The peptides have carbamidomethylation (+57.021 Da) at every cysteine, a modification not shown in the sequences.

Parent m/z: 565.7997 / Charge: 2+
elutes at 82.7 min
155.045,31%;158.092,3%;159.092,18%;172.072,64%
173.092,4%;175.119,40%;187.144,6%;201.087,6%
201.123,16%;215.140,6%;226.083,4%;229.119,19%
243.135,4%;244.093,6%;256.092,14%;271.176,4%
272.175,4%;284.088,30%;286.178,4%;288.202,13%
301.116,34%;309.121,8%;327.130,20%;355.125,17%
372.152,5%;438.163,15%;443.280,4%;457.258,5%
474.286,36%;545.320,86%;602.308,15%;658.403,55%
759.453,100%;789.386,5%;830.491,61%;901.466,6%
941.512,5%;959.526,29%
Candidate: GNEATIAWLR (almost certain)
Chemical formula: C50H79N15O15
Error: -2.8 ppm
Share of listed intensity explained: 84%
Backbone bonds with an ion: 8 of 9
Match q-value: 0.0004
Protein: Rhamnosyl O-methyltransferase (THAPSDRAFT_10219, B8CDK8)
Location: 64-73
Neutral mass: 1129.585 Da
Residues the ladder does not order: G1-N2
Matched peaks: b(2)-NH3 at 155.045, y(1)-NH3 at 158.092, immonium W at 159.092, b(2) at 172.072, internal AT at 173.092, y(1) at 175.119, internal TI-CO at 187.144, internal EA at 201.087, internal TI at 215.140, internal NE-H2O at 226.083, internal NE at 244.093, y(2)-NH3 at 271.176, b(3)-NH3 at 284.088, internal ATI at 286.178, y(2) at 288.202, b(3) at 301.116, b(4)-NH3 at 355.125, b(4) at 372.152, y(3)-NH3 at 457.258, y(3) at 474.286, y(4) at 545.320, y(5) at 658.403, y(6) at 759.453, y(7) at 830.491, y(8)-H2O at 941.512, y(8) at 959.526

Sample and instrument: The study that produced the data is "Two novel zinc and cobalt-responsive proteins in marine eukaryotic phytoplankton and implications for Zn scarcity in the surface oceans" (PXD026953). enzyme=trypsin. Recorded on Q Exactive.